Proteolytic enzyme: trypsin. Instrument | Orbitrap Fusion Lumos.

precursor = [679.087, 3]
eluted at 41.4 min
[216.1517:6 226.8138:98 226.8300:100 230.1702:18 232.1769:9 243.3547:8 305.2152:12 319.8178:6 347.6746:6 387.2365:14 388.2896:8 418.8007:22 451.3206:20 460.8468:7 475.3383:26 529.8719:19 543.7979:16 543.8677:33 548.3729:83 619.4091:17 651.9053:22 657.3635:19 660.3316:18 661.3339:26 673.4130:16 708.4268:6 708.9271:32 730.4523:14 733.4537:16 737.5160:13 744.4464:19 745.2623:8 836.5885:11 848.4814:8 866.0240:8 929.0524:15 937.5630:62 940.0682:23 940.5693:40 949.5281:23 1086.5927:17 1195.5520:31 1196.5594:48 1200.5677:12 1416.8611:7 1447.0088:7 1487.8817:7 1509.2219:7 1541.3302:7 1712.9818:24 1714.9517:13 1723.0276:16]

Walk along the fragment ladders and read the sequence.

With m/z 679.087 and charge 3+, the precursor has a neutral mass of 2034.239 Da.

y series, C-terminal end first, starting from the mass of water plus a proton (19.018):
y1 451.3206: +432.3028 = K(+304.21)
y2 548.3729: +97.0523 = P
y3 619.4091: +71.0362 = A
y4 733.4537: +114.0446 = N
y5 848.4814: +115.0277 = D
y6 949.5281: +101.0467 = T
y7 1086.5927: +137.0646 = H
From the final y ion to the full peptide (MH+): 948.65 = unidentified residues

Series: b; read from: N-terminus; start: a proton (1.007):
b1 737.5160: +736.5087 = K(+304.21) with the terminal +304.21
b2 836.5885: +99.0725 = V
b? 1487.8817: +651.2932 = unidentified residues
From the last b ion to the whole peptide (MH+, less water): 529.35 = a mass that would fit K(+304.21) + P

The complement of y 1086.5927 lies 113.07 from b 836.5885: L/I

The spectrum matches (+304.21)-K(+304.21)VIHTDNAPK(+304.21), whose calculated mass is 2034.241 Da. The masses do not tell L from I, so that choice is not read from the ladders.

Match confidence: 0.99
Annotated peaks:
| m/z | ion |
|---|---|
| 305.2152 | whole tag |
| 418.8007 | b2^2 |
| 451.3206 | y1 |
| 475.3383 | b3^2 |
| 543.7979 | y7^2 |
| 543.8677 | b4^2 |
| 548.3729 | y2 |
| 619.4091 | y3 |
| 651.9053 | b6^2 |
| 673.4130 | parent-17^3 |
| 708.9271 | b7^2 |
| 733.4537 | y4 |
| 737.5160 | b1 |
| 744.4464 | b8^2 |
| 836.5885 | b2 |
| 848.4814 | y5 |
| 949.5281 | y6 |
| 1086.5927 | y7 |
| 1487.8817 | b8 |